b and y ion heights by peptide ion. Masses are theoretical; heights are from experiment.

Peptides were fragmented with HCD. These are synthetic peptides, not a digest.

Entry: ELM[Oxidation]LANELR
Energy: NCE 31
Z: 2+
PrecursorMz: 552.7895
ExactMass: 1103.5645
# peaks
175.119;159 y1, 243.134;91 b2, 288.203;216 y2, 390.169;114 b3
417.246;102 y3, 431.726;125 y7^2+, 531.289;557 y4, 602.326;1000 y5
715.410;795 y6, 862.445;239 y7
END

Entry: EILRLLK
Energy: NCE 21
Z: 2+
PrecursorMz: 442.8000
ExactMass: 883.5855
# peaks
147.113;730 y1, 243.134;230 b2, 260.197;120 y2, 313.205;50 b5^2+
321.737;50 y5^2+, 369.747;50 b6^2+, 373.281;80 y3, 378.279;310 y6^2+
512.319;60 b4, 529.382;130 y4, 625.403;250 b5, 642.466;840 y5
738.487;1000 b6, 755.550;30 y6
END

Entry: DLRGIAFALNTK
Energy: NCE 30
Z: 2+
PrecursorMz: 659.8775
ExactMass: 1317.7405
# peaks
147.113;140 y1, 229.118;10 b2, 248.160;260 y2, 362.203;180 y3
385.219;40 b3, 387.219;20 b7^2+, 422.737;60 b8^2+, 475.287;70 y4
479.279;30 b9^2+, 536.301;10 b10^2+, 545.822;20 y10^2+, 546.325;50 y5
555.325;50 b5, 586.825;70 b11^2+, 602.364;1000 y11^2+, 626.362;70 b6
693.393;30 y6, 764.430;40 y7, 773.430;120 b7, 844.468;300 b8
934.536;50 y9, 957.552;290 b9, 1071.595;220 b10, 1172.642;80 b11
END

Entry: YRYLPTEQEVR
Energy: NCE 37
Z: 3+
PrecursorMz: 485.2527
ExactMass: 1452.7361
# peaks
175.119;820 y1, 274.187;490 y2, 298.663;20 b4^2+, 320.172;410 b2
347.190;20 b5^2+, 397.713;60 b6^2+, 403.230;280 y3, 462.235;20 b7^2+
483.235;570 b3, 531.289;560 y4, 596.319;1000 b4, 660.331;390 y5
761.379;240 y6, 794.420;110 b6, 858.432;90 y7, 923.462;30 b7
END

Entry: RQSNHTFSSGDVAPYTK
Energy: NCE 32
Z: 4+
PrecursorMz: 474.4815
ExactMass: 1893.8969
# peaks
147.113;80 y1, 248.160;150 y2, 254.642;150 y4^2+, 290.160;30 y5^2+
312.154;40 b5^2+, 362.678;90 b6^2+, 411.224;90 y3, 436.212;80 b7^2+
469.235;20 y9^2+, 479.728;80 b8^2+, 486.242;40 b4, 508.277;490 y4
523.244;40 b9^2+, 551.755;50 b10^2+, 579.314;160 y5, 609.268;1000 b11^2+
623.301;100 b5, 658.803;80 b12^2+, 678.382;30 y6, 694.321;20 b13^2+
724.349;40 b6, 871.417;20 b7, 1217.529;20 b11
END

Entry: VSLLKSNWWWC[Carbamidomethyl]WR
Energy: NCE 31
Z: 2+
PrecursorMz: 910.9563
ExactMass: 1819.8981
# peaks
175.119;241 y1, 300.192;204 b3, 413.276;148 b4, 521.229;148 y3
704.822;352 y9^2+, 707.308;148 y4, 761.364;204 y10^2+, 817.906;259 y11^2+
861.422;130 y12^2+, 893.388;426 y5, 1079.467;204 y6, 1193.510;333 y7
1280.542;1000 y8, 1408.637;315 y9
END

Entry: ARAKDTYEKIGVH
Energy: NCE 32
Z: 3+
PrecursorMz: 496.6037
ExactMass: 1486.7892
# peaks
156.077;1000 y1, 228.146;30 b2, 255.145;90 y2, 271.656;70 b5^2+
277.176;90 y5^2+, 299.183;50 b3, 312.167;290 y3, 322.180;70 b6^2+
403.711;70 b7^2+, 423.229;140 y7^2+, 425.251;290 y4, 427.278;70 b4
468.233;40 b8^2+, 473.753;230 y8^2+, 532.280;270 b9^2+, 542.305;410 b5
553.346;270 y5, 588.822;110 b10^2+, 617.333;230 b11^2+, 643.352;80 b6
666.867;280 b12^2+, 682.388;360 y6, 806.416;80 b7, 845.452;50 y7
935.458;180 b8, 1063.553;40 b9
END

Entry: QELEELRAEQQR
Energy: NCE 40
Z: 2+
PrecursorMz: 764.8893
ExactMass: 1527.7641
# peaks
175.119;1000 y1, 258.108;400 b2, 303.178;110 y2, 371.193;150 b3
431.236;200 y3, 450.754;230 y7^2+, 515.275;100 y8^2+, 560.279;110 y4
631.316;310 y5, 636.339;160 y10^2+, 700.860;60 y11^2+, 969.500;100 b8
1029.544;70 y8, 1098.543;110 b9
END

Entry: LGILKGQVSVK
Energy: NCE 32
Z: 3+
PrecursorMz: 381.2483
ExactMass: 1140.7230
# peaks
147.113;420 y1, 171.113;370 b2, 246.181;150 y2, 284.197;70 b3
333.213;230 y3, 373.232;350 y7^2+, 429.774;250 y8^2+, 432.282;140 y4
486.316;40 y9^2+, 514.827;290 y10^2+, 560.340;50 y5, 617.362;1000 y6
710.456;20 b7, 745.457;640 y7, 858.541;320 y8
END

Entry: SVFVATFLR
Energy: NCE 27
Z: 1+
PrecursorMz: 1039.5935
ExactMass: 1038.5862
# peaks
175.119;1000 y1, 334.176;500 b3, 433.245;490 b4, 435.271;250 y3
504.282;280 b5, 605.329;270 b6, 607.356;190 y5, 752.398;190 b7
865.482;270 b8
END

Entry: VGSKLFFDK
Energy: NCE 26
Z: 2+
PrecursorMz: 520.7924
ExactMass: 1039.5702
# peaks
147.113;380 y1, 157.097;140 b2, 244.129;70 b3, 262.140;200 y2
372.224;80 b4, 390.226;10 b7^2+, 399.231;50 y6^2+, 409.208;130 y3
442.747;360 y7^2+, 447.740;10 b8^2+, 471.258;1000 y8^2+, 485.308;120 b5
556.277;250 y4, 632.377;130 b6, 669.361;370 y5, 779.445;120 b7
797.456;120 y6, 884.488;210 y7, 894.472;300 b8, 941.509;430 y8
END